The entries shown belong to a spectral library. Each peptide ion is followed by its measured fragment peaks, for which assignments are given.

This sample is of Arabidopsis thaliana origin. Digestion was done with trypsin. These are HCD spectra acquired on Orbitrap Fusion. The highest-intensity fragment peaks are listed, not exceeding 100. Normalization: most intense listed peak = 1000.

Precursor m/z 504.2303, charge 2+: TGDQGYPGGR
BEGIN PEAKS
84.044  50 <imm Q-17>
96.039  27
101.070  77 <imm Q>
122.480  22
131.081  84 <a(2)>
133.061  55
136.075  58 <imm Y>
139.559  29
159.076  176 <b(2)>
175.118  69 <y(1)>
181.621  35
181.636  48
193.610  43
202.118  34
208.959  24
229.129  32
232.140  26 <y(2)>
244.091  65 <int(DQ)>
256.092  56 <b(3)-18>
274.103  151 <b(3)>
289.160  56 <y(3)>
291.130  101
301.112  69 <int(GDQ)>
326.181  28
340.115  30
358.676  100
369.188  105 <y(4)-17>
386.214  1000 <y(4)>
402.160  51 <b(4)>
407.295  29
424.143  42
442.156  35 <b(5)-17>
549.278  173 <y(5)>
594.250  32
604.236  29 <b(6)-18>
606.190  38
606.299  677 <y(6)>
717.330  132 <y(7)-17>
734.356  191 <y(7)>
849.382  96 <y(8)>
906.401  61 <y(9)>
END PEAKS
Conf.: 99%

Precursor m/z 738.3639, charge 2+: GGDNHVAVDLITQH
BEGIN PEAKS
94.074  15
101.071  36 <imm Q>
110.063  38
110.071  426 <imm H>
110.226  15
111.484  16
119.081  17
121.664  18
128.271  17
129.102  40
130.087  25
136.075  37
150.066  34
156.077  1000 <y(1)>
156.091  40
161.804  19
181.632  110
187.144  86 <int(IT-28)>
209.139  27 <int(HV-28)>
215.140  74 <int(IT)>
221.104  30
230.077  26 <b(3)>
230.113  63 <int(TQ)>
235.082  33
237.136  51 <int(HV)>
248.115  62
249.099  86
252.109  38 <int(NH)>
266.126  149 <y(2)-18>
267.110  176 <y(2)-17>
284.137  99 <y(2)>
286.140  47 <int(AVD)>
322.115  33
332.135  29
351.180  25 <int(NHV)>
368.159  46 <y(3)-17>
385.186  348 <y(3)>
399.226  77 <int(AVDL)>
425.247  25
436.160  65
453.187  253 <a(5)>
464.159  65 <b(5)-17>
481.182  344 <b(5)>
482.256  30
490.241  47
498.275  71 <y(4)>
507.239  36
535.230  71
552.255  213 <a(6)>
563.230  82 <b(6)-17>
567.316  60
580.252  319 <b(6)>
611.357  66 <y(5)>
624.311  41
634.266  29 <b(7)-17>
639.317  35
651.291  132 <b(7)>
652.292  141
675.348  53
682.830  62
726.380  56 <y(6)>
729.872  98
730.363  100
733.338  33 <b(8)-17>
750.361  93 <b(8)>
751.363  151
825.452  42 <y(7)>
826.455  48
848.365  49 <b(9)-17>
865.390  165 <b(9)>
866.388  217
891.426  34
896.489  138 <y(8)>
897.492  223
961.449  34 <b(10)-17>
978.479  154 <b(10)>
979.478  302
995.560  43 <y(9)>
996.561  133
1075.517  35
1091.555  63 <b(11)>
1092.560  209
1149.522  51
1174.616  30
1175.594  104
1193.623  62
1262.578  51
1304.663  34
1321.670  81
END PEAKS
Conf.: 99%